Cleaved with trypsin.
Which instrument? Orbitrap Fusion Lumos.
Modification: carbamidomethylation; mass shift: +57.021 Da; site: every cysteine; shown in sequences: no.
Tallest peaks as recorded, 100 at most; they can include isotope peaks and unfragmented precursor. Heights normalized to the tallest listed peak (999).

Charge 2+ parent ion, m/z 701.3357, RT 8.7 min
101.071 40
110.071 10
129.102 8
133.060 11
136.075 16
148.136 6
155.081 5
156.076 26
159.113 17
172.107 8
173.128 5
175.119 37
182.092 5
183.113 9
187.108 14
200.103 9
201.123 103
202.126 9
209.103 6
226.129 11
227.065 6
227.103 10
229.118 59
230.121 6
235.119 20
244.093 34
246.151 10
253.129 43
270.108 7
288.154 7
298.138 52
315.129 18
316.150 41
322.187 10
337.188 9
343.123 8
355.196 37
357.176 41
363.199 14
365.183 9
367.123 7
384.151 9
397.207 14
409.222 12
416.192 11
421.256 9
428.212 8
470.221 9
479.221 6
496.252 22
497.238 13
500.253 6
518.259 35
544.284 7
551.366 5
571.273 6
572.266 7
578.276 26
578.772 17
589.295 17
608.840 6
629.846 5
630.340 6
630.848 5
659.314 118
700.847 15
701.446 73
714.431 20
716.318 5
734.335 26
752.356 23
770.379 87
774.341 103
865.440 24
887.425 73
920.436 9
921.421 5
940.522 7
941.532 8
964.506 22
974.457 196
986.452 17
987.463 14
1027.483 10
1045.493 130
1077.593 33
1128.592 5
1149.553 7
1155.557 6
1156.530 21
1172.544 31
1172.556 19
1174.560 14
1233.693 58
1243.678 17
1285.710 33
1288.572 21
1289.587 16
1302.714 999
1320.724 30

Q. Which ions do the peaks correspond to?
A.
* 974.46 = y8
* 1045.49 = y9
* 659.31 = y5
* 774.34 = y6
* 201.12 = a2
* 887.43 = y7
* 229.12 = b2
* 298.14 = int. SLD-H2O
* 357.18 = b3
* 316.15 = int. SLD
* 101.07 = imm(Q)
* 175.12 = y1
* 578.28 = y10-H2O^2
* 496.25 = y4
* 1288.57 = y11
* 315.13 = int. DQA
* 136.08 = imm(Y)
* 497.24 = b5-H2O
* 409.22 = y3
* 1027.48 = y9-H2O
* 202.13 = a2 M+1
* 428.21 = b4
* 230.12 = b2 M+1
* 479.22 = y4-NH3

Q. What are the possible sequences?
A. {"IDQASLDYSYAR": "secure"}

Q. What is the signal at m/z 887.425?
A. The peak at m/z 887.425 comes from y7, that is, the last 7 residues (LDYSYAR), charge 1+.

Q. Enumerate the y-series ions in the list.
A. y1, y3, y4, y5, y6, y7, y8, y9 and y11.

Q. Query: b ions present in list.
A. b2, b3 and b4.

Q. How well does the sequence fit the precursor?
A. m/z calculated: 701.3359. Resulting error: -0.3 ppm.